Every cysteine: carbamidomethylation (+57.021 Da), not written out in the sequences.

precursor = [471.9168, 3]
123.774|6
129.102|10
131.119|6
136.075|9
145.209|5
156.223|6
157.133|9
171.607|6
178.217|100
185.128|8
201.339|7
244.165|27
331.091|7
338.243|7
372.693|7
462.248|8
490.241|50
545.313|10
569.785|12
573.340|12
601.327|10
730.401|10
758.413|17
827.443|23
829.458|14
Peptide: RDFAPPGQQK[GG]R
Certainty: 0.90
PTMs: a diglycine remnant of ubiquitin on K10
Chemical formula: C60H96N22O18
Calculated mass: 1412.7273 Da
Precursor mass error: +0.9 ppm
Share of listed intensity explained: 26%
What each peak is:
y3 +QK[GG]R	545.313
y5 +GQ	730.401
y6 +P	827.443
b4	490.241
a4	462.248

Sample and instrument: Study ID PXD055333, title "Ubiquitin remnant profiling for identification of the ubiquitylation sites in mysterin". The sample was taken from Homo sapiens. The sample: strain: HEK293T; material: cells; genotype: mysterin ATPase mutant (K2426A/K2775A) overexpression; extract: K-ε-GG ubiquitin remnant peptide enrichment. Cleaved with trypsin. Note that the data were acquired on Orbitrap Fusion Lumos with HCD fragmentation.